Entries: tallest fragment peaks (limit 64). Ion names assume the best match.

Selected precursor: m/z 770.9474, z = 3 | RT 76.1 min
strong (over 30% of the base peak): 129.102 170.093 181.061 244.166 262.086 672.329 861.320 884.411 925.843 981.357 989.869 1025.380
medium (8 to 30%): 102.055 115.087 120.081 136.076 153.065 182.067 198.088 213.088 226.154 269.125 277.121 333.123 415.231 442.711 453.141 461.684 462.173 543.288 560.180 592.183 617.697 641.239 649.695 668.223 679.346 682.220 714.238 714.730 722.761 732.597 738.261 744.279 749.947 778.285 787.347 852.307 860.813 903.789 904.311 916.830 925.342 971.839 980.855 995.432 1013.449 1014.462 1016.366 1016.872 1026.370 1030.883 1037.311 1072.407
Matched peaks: 244.166 = y2 +PK; 415.231 = y4 +GN; 543.288 = y5 +Q; 672.329 = y6 +E; 787.347 = y7 +D; 884.411 = y8 +P; 442.711 = y8(2+); 1013.449 = y9 +E; 641.239 = y11(2+) +D(ca)D; 722.761 = y12(2+) +Y; 860.813 = y14(2+) +FE; 925.342 = y15(2+) +E; 989.869 = y16(2+) +E; 1025.380 = y17(2+) +A; 262.086 = b2 +NM(ox); 333.123 = b3 +A; 462.173 = b4 +E; 129.102 = y1-H2O; 226.154 = y2-H2O; 995.432 = y9-H2O; 714.238 = y12-NH3(2+); 778.285 = y13-H2O(2+); 852.307 = y14-NH3(2+); 916.830 = y15-NH3(2+); 980.855 = y16-H2O(2+); 981.357 = y16-NH3(2+); 1016.366 = y17-H2O(2+); 1016.872 = y17-NH3(2+); 198.088 = b2-CH4SO; 269.125 = b3-CH4SO; 213.088 = internal PD; 277.121 = internal EF; 102.055 = imm E; 120.081 = imm F; 136.076 = imm Y; 861.320 = y14(2+)+i; 925.843 = y15(2+)+i
Peptide call: NM(ox)AEEFEYDDEPDEQGNPK with a calcium ion in place of two protons (+37.947 Da) (unlocalised) (prob. 0.90)
Source protein: Cytochrome c1, heme protein, mitochondrial (CYT1, P07143)
Residues: 127-145
Precursor neutral mass: 2309.820 Da

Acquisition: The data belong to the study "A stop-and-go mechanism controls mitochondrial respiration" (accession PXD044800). Sample species: Saccharomyces cerevisiae. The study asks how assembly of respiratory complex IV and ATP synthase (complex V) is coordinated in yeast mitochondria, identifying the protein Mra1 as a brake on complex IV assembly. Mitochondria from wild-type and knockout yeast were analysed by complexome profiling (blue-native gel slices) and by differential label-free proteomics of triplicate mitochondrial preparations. The enzyme used for digestion was trypsin. The instrument was Orbitrap Exploris 480.